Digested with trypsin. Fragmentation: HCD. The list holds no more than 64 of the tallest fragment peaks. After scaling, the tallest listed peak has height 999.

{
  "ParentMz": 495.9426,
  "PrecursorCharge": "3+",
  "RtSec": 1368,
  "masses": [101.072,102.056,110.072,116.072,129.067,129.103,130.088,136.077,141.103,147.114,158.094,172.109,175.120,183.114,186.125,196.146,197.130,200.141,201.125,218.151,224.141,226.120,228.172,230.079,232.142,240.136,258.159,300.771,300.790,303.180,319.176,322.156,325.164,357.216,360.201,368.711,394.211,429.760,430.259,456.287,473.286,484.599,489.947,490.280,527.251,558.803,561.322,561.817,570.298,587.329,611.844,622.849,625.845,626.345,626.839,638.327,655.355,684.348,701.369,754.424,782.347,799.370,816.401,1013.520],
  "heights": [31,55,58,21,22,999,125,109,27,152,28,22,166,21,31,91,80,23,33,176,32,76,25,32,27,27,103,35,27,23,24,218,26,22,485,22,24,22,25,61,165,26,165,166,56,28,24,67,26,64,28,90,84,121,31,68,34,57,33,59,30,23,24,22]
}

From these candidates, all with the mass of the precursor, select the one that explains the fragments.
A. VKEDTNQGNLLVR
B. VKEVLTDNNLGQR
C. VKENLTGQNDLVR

B

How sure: 99%
Marked peaks:
immonium Q 101.072
immonium E 102.056
y1-NH3 158.094
y1 175.120
b2 228.172
y2 303.180
b3 357.216
y3 360.201
b4 456.287
y4 473.286
y5-NH3 570.298
y5 587.329
y6-NH3 684.348
y6 701.369
y7-NH3 799.370
y7 816.401